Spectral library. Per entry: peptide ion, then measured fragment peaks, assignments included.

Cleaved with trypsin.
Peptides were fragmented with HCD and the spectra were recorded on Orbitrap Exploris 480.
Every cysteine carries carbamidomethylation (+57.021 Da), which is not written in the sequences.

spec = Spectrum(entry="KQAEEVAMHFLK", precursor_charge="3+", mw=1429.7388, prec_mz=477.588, masses=np.array([728.468,743.441,129.102,147.113,226.119,183.149,104.053,856.526,586.283,746.401,130.086,110.071,115.087,211.144,675.364,198.123,136.076,468.781,102.055,544.326,199.180,297.155,120.081,246.180,685.350,657.437,595.316,101.071,680.314,691.373,372.224,175.119,274.121,473.232,839.504,708.408,260.107,407.264,529.773,235.145,756.389,157.133,569.257,131.118,616.328,567.234,201.087,260.196,483.295,246.128,690.373,217.137,457.239,945.458,594.317,370.210,604.336,396.228,285.137,845.486,338.187,643.328,129.067,974.529]), heights=np.array([100,93,88,78,68,59,54,48,46,42,37,33,30,29,28,26,25,24,23,23,22,22,22,21,20,20,20,19,19,18,16,15,15,15,14,14,14,13,13,12,12,12,11,11,11,11,11,11,11,11,10,10,10,10,9,9,9,9,9,9,9,9,9,9]), ann=["","","y1-H2O","y1","","","M immonium","","b5","y6","y1-NH3","H immonium","","","y5","","","","E immonium","y4","","","b2-H2O^2","","b6","","","Q immonium","","","","","","","","","","y3","","","b7","","b5-NH3","","","","","y2","","","","","b4","","","","","","b5-NH3^2","","y5^2","","","y8"])
Conf.: 99%

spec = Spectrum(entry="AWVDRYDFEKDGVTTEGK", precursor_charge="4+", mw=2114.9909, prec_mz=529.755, masses=np.array([817.454,247.110,129.102,242.149,187.086,647.349,811.464,230.128,620.297,258.122,131.118,204.134,132.080,806.387,299.171,925.404,464.254,225.123,535.271,244.164,691.359,136.075,649.294,928.482,147.112,102.055,120.080,159.091,473.259,945.516,760.446,519.294,170.060,101.071,796.349,130.086,682.653,934.483,685.432,434.223,584.765,150.058,569.342,467.743,217.135,648.808,384.261,682.452,143.117,333.176,175.119,546.301,186.087,605.800,240.135,197.128,315.203,587.275,249.108,215.138,682.319,110.071,186.123,130.065]), heights=np.array([100,73,47,39,35,34,33,32,29,28,23,22,21,21,18,16,15,14,14,13,12,12,12,12,11,10,9,9,8,7,7,7,7,7,7,6,6,6,6,6,6,5,5,5,5,5,5,5,5,5,5,5,5,4,4,4,4,4,4,4,4,4,4,4]), ann=["","","y1-H2O","","","","","a2","y16^3","b2","","y2","","y8","","","","","y5","","y7","Y immonium","","","y1","E immonium","F immonium","W immonium","","","","","","","","y1-NH3","y17^3 iso1","y9","","y4","","","","y9^2","","","","","","y3","","","","y11^2","","","","y15^3","","","y17^3","","y2-H2O",""])
Conf.: 99%

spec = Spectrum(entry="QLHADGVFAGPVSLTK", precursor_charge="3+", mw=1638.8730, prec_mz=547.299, masses=np.array([120.081,721.362,701.419,772.457,644.396,235.144,136.076,868.430,322.702,110.071,448.277,831.460,622.294,444.293,693.368,147.113,617.367,919.525,129.102,347.185,191.118,704.339,1067.543,263.139,219.112,703.344,175.119,797.335,169.133,980.552,155.081,345.223,1066.537,543.360,604.282,143.118,728.443,195.088,351.212,605.263,248.160,244.164,865.457,379.206,101.071,683.319,792.435,851.411,212.101,996.500,197.128,850.424,102.055,675.357,732.387,298.172,130.086,127.087,863.471,614.398,588.295,676.349,840.427,230.076]), heights=np.array([100,49,44,27,24,21,20,18,16,15,13,13,12,10,10,9,9,9,8,8,8,8,7,7,7,6,6,6,6,5,5,5,5,5,5,5,5,5,5,5,4,4,4,4,4,4,4,4,4,4,3,3,3,3,3,3,3,3,3,3,3,3,3,3]), ann=["F immonium","b7","y7","y8","y6","","","b8","y6^2","H immonium","y4","","b6","","a7","y1","","y9","y1-H2O","","int. FA-CO","b7-NH3","","","int. FA","","","","int. PV-CO","","int. GP","","","","b6-H2O","","","","y7^2","b6-NH3","y2","","","b3","a1","","","b8-NH3","","","int. PV","b8-H2O","","","","","y1-NH3","int. GP-CO","","","b12-NH3^2","","",""])
Conf.: 99%

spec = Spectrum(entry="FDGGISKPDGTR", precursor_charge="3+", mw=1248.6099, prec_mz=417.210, masses=np.array([120.081,129.102,518.307,545.266,574.329,598.366,442.257,180.102,175.119,110.071,477.777,535.290,155.081,760.391,494.265,573.289,216.134,235.108,226.119,154.050,183.076,147.112,377.737,501.305,333.186,551.773,143.082,298.104,136.075,115.086,263.102,721.358,235.075,217.097,244.129,323.705,384.719,527.338,261.124,159.076,169.133,185.164,130.086,646.402,187.071,673.363,636.319,457.274,197.128,304.666,385.727,458.255,297.155,158.093,273.137,171.077,526.283,318.662,315.166,141.066,456.291,233.131,590.270,272.171]), heights=np.array([100,91,72,38,34,30,25,24,23,23,23,23,22,17,16,15,14,14,11,11,10,10,10,10,9,9,9,9,9,8,8,8,8,8,8,8,7,7,7,7,7,7,7,6,6,6,6,5,5,5,5,5,5,5,5,5,5,5,5,5,5,4,4,4]), ann=["F immonium","","","y5","","","","","y1","","","","","y7","y10^2","","","a2","","","","","","","y3","y11^2","","","","","b2","","","","","","","","","","","","","","","y6","","","","","","","","y1-NH3","y5^2","","","","int. GGIS","","","","",""])
Conf.: 99%

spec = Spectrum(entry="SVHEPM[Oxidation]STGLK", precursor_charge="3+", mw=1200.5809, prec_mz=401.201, masses=np.array([159.113,505.297,147.113,317.218,267.109,129.102,453.204,130.086,110.071,418.265,550.260,452.252,324.166,685.389,317.153,187.107,303.155,435.198,275.634,749.388,651.310,487.291,239.113,246.108,652.328,115.087,469.276,237.134,476.250,228.097,260.198,306.156,143.081,588.333,633.303,491.224,465.210,143.118,697.300,508.244,326.158,249.098,189.087,667.373,331.197,171.077,470.264,878.428,364.162,508.752,340.145,346.150,457.278,102.055,490.234,136.076,181.097,359.189,252.633,375.195,532.249,276.142,731.365,430.306]), heights=np.array([100,68,62,45,39,36,35,32,31,30,23,21,17,17,16,15,13,12,12,11,9,9,8,8,8,8,7,7,7,7,7,7,6,6,6,6,6,5,5,5,5,5,5,5,5,4,4,4,4,4,4,4,4,4,4,4,4,4,4,4,4,3,3,3]), ann=["y3^2","y5","y1","y3","int. HE","y1-H2O","b4","y1-NH3","H immonium","y4","b5","","b3","y7-CH4SO","","b2","","b4-H2O","b5^2","y7","","y5-H2O","int. HE-CO","int. STG","y6","","","int. VH","y9-CH4SO^2","int. STG-H2O","y2","b3-H2O","","y6-CH4SO","","","","","b6","y9^2","","int. HE-H2O","int. ST","","","int. ST-H2O","","y8","int. HEP","","b6-H2O^2","int. HEP-H2O","","E immonium","","","","int. STGL","","y7^2","b5-H2O","","",""])
Conf.: 99%

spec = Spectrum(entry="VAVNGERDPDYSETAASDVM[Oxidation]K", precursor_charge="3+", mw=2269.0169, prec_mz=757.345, masses=np.array([171.112,838.395,666.312,737.348,143.118,136.076,1054.476,1053.491,595.273,1216.555,774.400,294.148,967.432,1050.464,673.345,602.309,841.413,1036.459,175.118,217.081,147.113,968.416,270.181,102.055,1000.930,980.442,393.215,225.159,594.787,1018.459,784.326,213.087,508.243,1086.479,943.916,1117.492,643.790,1037.447,300.119,129.102,1432.622,244.164,1039.434,883.379,1085.954,556.315,1303.587,990.477,173.092,384.227,853.381,628.407,1964.705,103.581,531.280,1304.557,729.365,214.118,362.136,527.248,1199.523,1016.386,357.177,611.327]), heights=np.array([100,64,62,57,56,55,51,47,40,24,22,21,21,20,19,18,18,17,17,17,17,16,16,16,16,15,14,14,13,11,11,11,11,10,10,10,10,10,9,9,9,9,9,9,8,8,8,8,7,7,7,7,7,7,7,7,7,7,7,7,6,6,6,6]), ann=["b2","y8","y6","y7","a2","Y immonium","y10","b10","y5","b11","y8-CH4SO","y2","y9","y19^2","y7-CH4SO","y6-CH4SO","b8","b10-NH3","","int. SE","y1","","b3","E immonium","y18^2","b19-NH3^2","y3","","","y19-CH4SO^2","","int. DP","y4","","y17^2","","b12-NH3^2","y10-NH3","","y1-H2O","b13","","","","","","b12","y10-CH4SO","int. TA","b4","","","","","","","","int. VN","int. DVM[Oxidation]","b10^2","b11-NH3","","",""])
Conf.: 99%